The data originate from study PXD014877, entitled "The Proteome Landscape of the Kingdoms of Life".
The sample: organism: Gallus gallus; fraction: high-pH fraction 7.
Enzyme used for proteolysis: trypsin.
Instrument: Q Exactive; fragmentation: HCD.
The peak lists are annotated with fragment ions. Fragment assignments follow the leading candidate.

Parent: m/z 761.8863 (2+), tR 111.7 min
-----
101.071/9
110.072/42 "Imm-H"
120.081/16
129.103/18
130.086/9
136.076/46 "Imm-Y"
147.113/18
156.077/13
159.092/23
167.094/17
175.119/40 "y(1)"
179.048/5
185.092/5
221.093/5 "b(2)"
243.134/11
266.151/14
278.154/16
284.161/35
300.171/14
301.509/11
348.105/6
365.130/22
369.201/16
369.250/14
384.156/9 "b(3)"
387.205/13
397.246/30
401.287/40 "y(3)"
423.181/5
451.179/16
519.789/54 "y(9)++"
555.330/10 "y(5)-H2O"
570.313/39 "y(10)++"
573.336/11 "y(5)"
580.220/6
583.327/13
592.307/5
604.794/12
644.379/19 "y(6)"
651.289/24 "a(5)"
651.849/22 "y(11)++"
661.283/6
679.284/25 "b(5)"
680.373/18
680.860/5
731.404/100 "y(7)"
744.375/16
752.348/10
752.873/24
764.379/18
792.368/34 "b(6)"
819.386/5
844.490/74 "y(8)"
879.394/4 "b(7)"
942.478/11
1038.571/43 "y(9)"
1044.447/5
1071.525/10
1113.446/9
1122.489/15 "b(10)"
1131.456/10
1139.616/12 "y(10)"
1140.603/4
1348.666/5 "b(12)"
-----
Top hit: YGYTH[Carbamidomethyl]LSAGDLLR 0.90
Modified residues: carbamidomethylation on H5 | Formula: C68H103N19O21 | Error: +0.3 ppm | Cleavages seen: 9 of 12 | Neutral mass: 1521.758 Da | Order not shown by the fragments: Y1-G2, G9-D10